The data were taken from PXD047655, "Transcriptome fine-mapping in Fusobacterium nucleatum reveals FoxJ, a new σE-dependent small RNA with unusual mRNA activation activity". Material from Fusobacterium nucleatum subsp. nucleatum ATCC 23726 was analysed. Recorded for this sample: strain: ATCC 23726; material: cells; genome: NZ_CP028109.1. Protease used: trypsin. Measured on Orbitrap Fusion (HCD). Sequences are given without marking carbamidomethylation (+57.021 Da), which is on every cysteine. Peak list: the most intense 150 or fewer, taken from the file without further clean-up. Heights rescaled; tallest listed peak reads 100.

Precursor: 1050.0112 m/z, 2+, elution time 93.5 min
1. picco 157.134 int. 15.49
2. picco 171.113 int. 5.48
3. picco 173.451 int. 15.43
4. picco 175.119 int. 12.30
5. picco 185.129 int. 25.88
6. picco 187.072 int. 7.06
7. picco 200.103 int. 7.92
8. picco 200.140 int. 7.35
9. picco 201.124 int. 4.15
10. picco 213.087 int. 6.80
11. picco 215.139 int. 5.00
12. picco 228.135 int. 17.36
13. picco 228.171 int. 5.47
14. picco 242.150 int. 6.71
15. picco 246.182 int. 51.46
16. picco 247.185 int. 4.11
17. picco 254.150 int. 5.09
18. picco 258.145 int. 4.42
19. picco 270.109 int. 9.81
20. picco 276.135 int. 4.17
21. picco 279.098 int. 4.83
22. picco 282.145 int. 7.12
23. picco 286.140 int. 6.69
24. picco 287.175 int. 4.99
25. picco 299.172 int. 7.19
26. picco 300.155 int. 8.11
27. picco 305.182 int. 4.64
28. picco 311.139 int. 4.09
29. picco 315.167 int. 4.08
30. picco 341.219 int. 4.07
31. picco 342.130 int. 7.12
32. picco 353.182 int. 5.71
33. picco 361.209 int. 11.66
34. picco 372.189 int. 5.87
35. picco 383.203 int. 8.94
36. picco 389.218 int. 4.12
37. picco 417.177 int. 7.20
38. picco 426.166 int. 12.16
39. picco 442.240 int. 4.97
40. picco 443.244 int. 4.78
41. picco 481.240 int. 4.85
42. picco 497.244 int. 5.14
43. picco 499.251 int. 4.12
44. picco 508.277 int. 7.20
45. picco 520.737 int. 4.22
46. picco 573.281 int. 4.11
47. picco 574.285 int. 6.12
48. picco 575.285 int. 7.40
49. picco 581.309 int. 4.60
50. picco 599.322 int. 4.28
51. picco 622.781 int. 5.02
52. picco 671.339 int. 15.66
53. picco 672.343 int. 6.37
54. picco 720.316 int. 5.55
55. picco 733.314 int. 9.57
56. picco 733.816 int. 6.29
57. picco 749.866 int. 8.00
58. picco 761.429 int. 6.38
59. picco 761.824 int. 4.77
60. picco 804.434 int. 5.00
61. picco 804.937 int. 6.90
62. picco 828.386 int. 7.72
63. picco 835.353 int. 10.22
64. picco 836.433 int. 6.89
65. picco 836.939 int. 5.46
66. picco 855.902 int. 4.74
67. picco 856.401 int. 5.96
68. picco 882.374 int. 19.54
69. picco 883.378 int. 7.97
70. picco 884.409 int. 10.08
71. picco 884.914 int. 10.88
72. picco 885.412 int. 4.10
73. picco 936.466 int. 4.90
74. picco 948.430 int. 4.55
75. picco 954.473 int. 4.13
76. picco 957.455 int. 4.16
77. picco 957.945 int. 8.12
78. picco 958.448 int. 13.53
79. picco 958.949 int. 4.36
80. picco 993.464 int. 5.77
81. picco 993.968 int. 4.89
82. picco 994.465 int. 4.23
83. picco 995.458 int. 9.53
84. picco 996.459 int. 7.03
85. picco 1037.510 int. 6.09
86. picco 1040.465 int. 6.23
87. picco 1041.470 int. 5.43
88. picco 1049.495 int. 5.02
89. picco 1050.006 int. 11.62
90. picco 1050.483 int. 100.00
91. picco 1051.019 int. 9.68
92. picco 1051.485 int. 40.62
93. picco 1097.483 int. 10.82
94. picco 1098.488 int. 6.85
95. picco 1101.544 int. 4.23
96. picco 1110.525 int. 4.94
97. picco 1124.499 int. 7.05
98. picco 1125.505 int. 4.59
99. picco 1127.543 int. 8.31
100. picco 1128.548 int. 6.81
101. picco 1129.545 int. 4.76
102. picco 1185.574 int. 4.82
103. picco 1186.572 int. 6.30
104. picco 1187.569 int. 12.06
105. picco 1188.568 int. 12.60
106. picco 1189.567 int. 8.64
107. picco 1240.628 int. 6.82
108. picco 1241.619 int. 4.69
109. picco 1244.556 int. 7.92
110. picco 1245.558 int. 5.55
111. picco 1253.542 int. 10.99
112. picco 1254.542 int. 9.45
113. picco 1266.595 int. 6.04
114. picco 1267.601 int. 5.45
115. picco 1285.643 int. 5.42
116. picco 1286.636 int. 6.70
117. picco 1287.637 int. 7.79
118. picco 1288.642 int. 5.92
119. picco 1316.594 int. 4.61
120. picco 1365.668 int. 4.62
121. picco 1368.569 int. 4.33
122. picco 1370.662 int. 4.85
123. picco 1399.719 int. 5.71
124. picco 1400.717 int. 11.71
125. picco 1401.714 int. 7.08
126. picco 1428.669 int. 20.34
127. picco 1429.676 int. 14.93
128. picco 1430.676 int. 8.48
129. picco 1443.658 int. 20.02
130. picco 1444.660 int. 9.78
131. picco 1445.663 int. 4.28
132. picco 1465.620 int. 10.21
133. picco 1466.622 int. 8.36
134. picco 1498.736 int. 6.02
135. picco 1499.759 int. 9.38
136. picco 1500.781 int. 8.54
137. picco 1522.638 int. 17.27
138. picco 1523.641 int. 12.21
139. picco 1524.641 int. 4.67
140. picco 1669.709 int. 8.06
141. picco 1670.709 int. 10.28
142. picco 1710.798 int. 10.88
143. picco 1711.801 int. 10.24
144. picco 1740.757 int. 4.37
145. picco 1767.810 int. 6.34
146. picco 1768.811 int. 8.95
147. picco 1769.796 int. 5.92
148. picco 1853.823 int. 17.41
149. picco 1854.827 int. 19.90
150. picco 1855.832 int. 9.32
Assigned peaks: a2 (157.134), b2 (185.129), y2-H2O (228.171), y2 (246.182), y2 iso1 (247.185), internal GPD (270.109), internal AFG (276.135), internal EIG-H2O (282.145), internal EIG (300.155), internal PDE (342.130), y3 (361.209), b4 (389.218), internal FGPD (417.177), internal DYF (426.166), y4 (508.277), y5 (671.339), y5 iso1 (672.343), y13++ (749.866), y15++ (855.902), y15++ iso1 (856.401), y16++ (884.409), y16++ iso1 (884.914), y16++ iso2 (885.412), y17++ (957.945), y17++ iso1 (958.448), y17++ iso2 (958.949), y18++ (993.464), y18++ iso1 (993.968), y18++ iso2 (994.465), prec++ (1050.006), y10-NH3 (1110.525), y10 (1127.543), y10 iso1 (1128.548), y10 iso2 (1129.545), b11 (1185.574), b11 iso1 (1186.572), y11 (1240.628), b14 (1428.669), b14 iso1 (1429.676), b14 iso2 (1430.676), y13 (1498.736), y15 (1710.798), y15 iso1 (1711.801), y16 (1767.810), y16 iso1 (1768.811), b17 (1853.823), b17 iso1 (1854.827), b17 iso2 (1855.832)
Suggested sequence: IAFGPDEEIGRGADYFDVK
How sure: near certain
Formula: C95H139N23O31
Intensity explained: 36%
Bond coverage: 12 of 18
Protein match: Peptidase T (pepT, P58794)
Neutral mass: 2098.008 Da